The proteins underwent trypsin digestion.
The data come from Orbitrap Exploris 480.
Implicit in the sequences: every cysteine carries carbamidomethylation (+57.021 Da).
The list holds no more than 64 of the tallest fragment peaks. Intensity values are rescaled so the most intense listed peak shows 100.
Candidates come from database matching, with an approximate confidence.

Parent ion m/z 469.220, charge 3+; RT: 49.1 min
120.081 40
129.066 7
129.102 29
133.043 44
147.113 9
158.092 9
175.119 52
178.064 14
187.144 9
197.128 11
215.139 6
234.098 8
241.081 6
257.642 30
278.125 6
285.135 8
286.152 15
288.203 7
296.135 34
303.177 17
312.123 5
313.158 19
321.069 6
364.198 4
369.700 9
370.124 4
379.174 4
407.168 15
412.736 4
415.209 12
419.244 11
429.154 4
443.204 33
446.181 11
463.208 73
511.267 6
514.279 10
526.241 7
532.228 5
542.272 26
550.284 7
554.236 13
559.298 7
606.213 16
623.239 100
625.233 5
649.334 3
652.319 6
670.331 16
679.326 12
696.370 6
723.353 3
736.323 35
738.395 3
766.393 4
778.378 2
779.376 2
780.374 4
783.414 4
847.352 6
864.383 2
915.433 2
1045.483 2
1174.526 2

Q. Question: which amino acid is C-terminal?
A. R, that is, arginine.

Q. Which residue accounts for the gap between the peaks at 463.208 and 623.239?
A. gap=160.031; residue=cysteine (C) with carbamidomethylation; residue mass=160.031

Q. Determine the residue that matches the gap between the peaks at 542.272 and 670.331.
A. They sit 128.059 apart, and that matches glutamine (Q) (residue mass 128.059).

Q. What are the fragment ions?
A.
623.239	y4
463.208	y3
175.119	y1
133.043	immonium C(cam)
120.081	immonium F
736.323	y5
296.135	b3
443.204	b4
542.272	b5
303.177	y2
670.331	b6
606.213	y4-NH3
286.152	y2-NH3
415.209	a4
446.181	y3-NH3
514.279	a5
158.092	y1-NH3
285.135	HF internal
278.125	b3-H2O
847.352	y6-NH3
321.069	CC internal
652.319	b6-H2O
312.123	y4^2+
783.414	b7
766.393	b7-NH3
864.383	y6

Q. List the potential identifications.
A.
  GTHFVQLCCQR (confidence 99%)